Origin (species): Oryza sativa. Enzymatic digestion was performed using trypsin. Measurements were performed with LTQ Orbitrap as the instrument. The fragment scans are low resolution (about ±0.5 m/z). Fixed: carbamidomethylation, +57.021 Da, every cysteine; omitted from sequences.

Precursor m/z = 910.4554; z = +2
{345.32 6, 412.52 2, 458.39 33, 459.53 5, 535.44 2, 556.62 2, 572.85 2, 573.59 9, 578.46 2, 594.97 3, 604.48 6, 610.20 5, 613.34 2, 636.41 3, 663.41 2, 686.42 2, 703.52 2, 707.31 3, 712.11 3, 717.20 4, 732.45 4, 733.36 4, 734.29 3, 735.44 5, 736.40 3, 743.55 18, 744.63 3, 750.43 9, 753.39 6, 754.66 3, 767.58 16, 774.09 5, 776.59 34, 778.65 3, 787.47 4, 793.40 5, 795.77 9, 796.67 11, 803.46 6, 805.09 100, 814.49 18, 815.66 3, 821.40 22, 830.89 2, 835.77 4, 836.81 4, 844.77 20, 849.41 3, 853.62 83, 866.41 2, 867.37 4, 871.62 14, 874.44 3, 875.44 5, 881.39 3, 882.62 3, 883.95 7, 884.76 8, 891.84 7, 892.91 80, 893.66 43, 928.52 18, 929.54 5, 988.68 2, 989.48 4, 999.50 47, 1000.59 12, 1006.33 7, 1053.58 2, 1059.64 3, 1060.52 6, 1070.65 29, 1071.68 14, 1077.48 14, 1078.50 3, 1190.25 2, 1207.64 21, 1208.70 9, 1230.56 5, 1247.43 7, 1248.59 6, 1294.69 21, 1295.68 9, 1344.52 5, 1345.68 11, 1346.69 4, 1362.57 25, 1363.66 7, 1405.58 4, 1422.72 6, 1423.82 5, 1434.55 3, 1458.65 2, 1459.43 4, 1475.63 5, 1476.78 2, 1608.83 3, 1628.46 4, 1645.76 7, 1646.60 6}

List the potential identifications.
NPGEQSHAANAGLDIAVR
Match probability: 99%

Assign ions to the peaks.
345.32 y3; 458.39 y4; 686.42 y6; 743.55 y7; 814.49 y8; 928.52 y9; 999.50 y10; 1070.65 y11; 1207.64 y12; 1294.69 y13; 1422.72 y14; 776.59 y15(2+); 1608.83 y16; 805.09 y16(2+); 853.62 y17(2+); 613.34 b6; 750.43 b7; 821.40 b8; 1077.48 b11; 1362.57 b14; 1475.63 b15; 1645.76 b17; 1053.58 y11-NH3; 767.58 y15-H2O(2+); 732.45 b7-H2O; 733.36 b7-NH3; 803.46 b8-H2O; 874.44 b9-H2O; 875.44 b9-NH3; 989.48 b10-NH3; 1060.52 b11-NH3; 1230.56 b13-NH3; 1344.52 b14-H2O; 1345.68 b14-NH3; 1458.65 b15-NH3; 793.40 a8; 459.53 y4 iso1; 744.63 y7 iso1; 815.66 y8 iso1; 929.54 y9 iso1; 1000.59 y10 iso1; 1071.68 y11 iso1; 1078.50 b11 iso1; 1208.70 y12 iso1; 1295.68 y13 iso1; 1346.69 b14-NH3 iso1; 1363.66 b14 iso1; 1423.82 y14 iso1; 1476.78 b15 iso1; 1646.60 b17 iso1

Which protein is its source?
L-ascorbate peroxidase 2, cytosolic (APX2, Q9FE01), residues 63 to 80.

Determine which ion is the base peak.
m/z 805.09 is y16(2+): the last 16 residues (GEQSHAANAGLDIAVR), charge 2+.

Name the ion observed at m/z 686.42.
The ion y6 accounts for m/z 686.42: the last 6 residues (LDIAVR), charge 1+.

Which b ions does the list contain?
b6, b7, b8, b11, b14, b15 and b17.